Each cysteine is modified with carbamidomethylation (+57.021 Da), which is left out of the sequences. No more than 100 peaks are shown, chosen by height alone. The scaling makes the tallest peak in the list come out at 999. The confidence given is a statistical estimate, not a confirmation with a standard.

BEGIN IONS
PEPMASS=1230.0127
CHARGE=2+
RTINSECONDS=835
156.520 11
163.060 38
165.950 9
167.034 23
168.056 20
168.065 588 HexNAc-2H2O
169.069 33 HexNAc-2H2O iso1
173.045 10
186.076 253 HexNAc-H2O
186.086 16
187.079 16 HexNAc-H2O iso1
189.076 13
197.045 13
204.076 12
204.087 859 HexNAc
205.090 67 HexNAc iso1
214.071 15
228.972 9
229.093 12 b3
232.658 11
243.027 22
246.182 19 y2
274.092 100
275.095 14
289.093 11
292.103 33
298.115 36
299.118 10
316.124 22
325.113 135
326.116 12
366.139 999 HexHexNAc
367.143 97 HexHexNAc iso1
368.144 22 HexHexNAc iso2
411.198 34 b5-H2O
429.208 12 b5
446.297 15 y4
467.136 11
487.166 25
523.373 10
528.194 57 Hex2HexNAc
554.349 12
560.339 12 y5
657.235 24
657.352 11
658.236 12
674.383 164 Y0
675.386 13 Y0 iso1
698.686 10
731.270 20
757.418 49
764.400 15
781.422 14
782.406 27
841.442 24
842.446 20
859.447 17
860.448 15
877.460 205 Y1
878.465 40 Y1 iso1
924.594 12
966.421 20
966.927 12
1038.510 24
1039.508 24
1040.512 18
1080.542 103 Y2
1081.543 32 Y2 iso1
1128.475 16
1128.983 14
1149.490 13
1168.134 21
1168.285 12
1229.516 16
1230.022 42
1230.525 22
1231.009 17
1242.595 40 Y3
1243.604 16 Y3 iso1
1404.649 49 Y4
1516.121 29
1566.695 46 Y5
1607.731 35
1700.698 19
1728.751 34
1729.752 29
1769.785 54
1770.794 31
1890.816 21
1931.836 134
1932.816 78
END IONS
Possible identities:
1) GGNLSVK, glycosylated (about 1785 Da of glycan, composition uncertain) | fairly high
Observed mass: 2458.011 Da

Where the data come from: Cleavage enzyme: trypsin. Fragment ions were generated by HCD.